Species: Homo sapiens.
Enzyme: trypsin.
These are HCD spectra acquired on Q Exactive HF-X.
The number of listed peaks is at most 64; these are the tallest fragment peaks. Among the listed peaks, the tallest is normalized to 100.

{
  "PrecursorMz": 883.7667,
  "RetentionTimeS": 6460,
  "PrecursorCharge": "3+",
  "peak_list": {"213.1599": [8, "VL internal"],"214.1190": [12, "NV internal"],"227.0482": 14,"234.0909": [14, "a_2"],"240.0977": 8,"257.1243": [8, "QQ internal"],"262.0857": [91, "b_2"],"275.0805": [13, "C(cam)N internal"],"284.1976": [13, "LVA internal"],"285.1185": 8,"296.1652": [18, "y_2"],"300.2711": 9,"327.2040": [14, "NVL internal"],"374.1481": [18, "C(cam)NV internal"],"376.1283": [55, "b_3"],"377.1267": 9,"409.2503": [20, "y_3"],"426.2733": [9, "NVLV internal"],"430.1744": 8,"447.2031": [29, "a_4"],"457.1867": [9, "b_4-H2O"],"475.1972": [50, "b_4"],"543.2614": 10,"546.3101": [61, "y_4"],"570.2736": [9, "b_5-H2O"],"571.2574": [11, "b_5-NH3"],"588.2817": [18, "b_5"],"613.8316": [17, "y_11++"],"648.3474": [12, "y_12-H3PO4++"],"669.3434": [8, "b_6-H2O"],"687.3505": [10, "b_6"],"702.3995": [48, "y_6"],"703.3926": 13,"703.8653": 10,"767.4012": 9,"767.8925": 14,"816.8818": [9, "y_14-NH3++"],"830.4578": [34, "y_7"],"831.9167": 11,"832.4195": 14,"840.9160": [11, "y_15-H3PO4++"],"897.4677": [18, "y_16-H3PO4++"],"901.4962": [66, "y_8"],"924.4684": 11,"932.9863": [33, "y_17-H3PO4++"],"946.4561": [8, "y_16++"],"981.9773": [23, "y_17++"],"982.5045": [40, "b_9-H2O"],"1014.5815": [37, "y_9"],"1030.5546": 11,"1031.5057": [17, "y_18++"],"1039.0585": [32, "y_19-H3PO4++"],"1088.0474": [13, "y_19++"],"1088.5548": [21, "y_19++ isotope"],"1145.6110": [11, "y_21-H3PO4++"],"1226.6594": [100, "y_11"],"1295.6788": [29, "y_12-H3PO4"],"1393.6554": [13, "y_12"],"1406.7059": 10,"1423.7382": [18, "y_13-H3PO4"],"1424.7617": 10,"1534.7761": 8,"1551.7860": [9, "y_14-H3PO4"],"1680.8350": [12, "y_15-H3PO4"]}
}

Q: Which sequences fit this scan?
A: TC(cam)NVLVALEQQS(ph)PDIAQGVHLDR(+6) (confidence 0.99)

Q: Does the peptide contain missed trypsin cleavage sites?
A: The peptide contains none.

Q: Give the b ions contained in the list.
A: b2, b3, b4, b5 and b6.

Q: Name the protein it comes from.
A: S-adenosylmethionine synthase isoform type-2 (MAT2A, P31153), residues 103 to 125.

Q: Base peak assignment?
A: m/z 1226.6594 is assigned as y_11, that is, the last 11 residues (PDIAQGVHLDR), charge 1+.